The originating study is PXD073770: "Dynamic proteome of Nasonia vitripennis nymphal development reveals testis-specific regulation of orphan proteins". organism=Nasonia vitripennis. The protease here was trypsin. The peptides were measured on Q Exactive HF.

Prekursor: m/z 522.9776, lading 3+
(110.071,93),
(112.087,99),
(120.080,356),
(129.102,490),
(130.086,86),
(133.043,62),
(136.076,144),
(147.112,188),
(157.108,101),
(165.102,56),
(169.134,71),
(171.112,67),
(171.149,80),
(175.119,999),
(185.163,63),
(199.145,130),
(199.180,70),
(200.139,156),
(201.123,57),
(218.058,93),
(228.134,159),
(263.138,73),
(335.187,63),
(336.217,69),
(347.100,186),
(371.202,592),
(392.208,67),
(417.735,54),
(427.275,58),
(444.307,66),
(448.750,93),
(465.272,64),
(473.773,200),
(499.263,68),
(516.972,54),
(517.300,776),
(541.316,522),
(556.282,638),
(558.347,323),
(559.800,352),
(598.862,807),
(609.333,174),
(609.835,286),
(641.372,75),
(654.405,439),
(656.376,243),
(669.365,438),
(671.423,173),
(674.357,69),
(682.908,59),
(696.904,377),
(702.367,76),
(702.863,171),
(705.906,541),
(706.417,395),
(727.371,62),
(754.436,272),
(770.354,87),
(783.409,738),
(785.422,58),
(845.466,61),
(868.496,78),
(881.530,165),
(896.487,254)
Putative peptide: RVDGAGINIINLRR
Reliability: 0.99
PTMs: none | Molecular formula: C66H119N25O19 | Calculated monoisotopic mass: 1565.9114 Da | Precursor mass error: -0.3 ppm | Bonds covered: 11 of 13 | Protein match: Small ribosomal subunit protein uS2 (100116902, A0A7M7H7K0) | Position in protein: 42-55 | Organism: Nasonia vitripennis | Neutral mass: 1565.911 Da | Order not fixed by the main ion series: G4-A5, L12-R13
Fragment annotation:
(110.071,93) <unknown>,
(112.087,99) <R-NH3 immonium>,
(120.080,356) <b2-NH3^2+>,
(129.102,490) <unknown>,
(130.086,86) <unknown>,
(133.043,62) <unknown>,
(136.076,144) <unknown>,
(147.112,188) <unknown>,
(157.108,101) <y1-H2O>,
(165.102,56) <unknown>,
(169.134,71) <unknown>,
(171.112,67) <int(GI)>,
(171.149,80) <unknown>,
(175.119,999) <y1>,
(185.163,63) <unknown>,
(199.145,130) <unknown>,
(199.180,70) <unknown>,
(200.139,156) <int(IN-CO)>,
(201.123,57) <unknown>,
(218.058,93) <unknown>,
(228.134,159) <int(IN)>,
(263.138,73) <unknown>,
(335.187,63) <b7^2+>,
(336.217,69) <y5^2+>,
(347.100,186) <unknown>,
(371.202,592) <b3>,
(392.208,67) <b8^2+>,
(417.735,54) <unknown>,
(427.275,58) <y3-NH3>,
(444.307,66) <y3>,
(448.750,93) <b9^2+>,
(465.272,64) <unknown>,
(473.773,200) <unknown>,
(499.263,68) <b5>,
(516.972,54) <parent-H2O^3+>,
(517.300,776) <parent-NH3^3+>,
(541.316,522) <y4-NH3>,
(556.282,638) <b6>,
(558.347,323) <y4>,
(559.800,352) <unknown>,
(598.862,807) <y11^2+>,
(609.333,174) <unknown>,
(609.835,286) <unknown>,
(641.372,75) <a7>,
(654.405,439) <y5-NH3>,
(656.376,243) <y12^2+>,
(669.365,438) <b7>,
(671.423,173) <y5>,
(674.357,69) <unknown>,
(682.908,59) <unknown>,
(696.904,377) <b13^2+>,
(702.367,76) <unknown>,
(702.863,171) <unknown>,
(705.906,541) <y13^2+>,
(706.417,395) <unknown>,
(727.371,62) <unknown>,
(754.436,272) <unknown>,
(770.354,87) <unknown>,
(783.409,738) <b8>,
(785.422,58) <unknown>,
(845.466,61) <unknown>,
(868.496,78) <a9>,
(881.530,165) <y7-NH3>,
(896.487,254) <b9>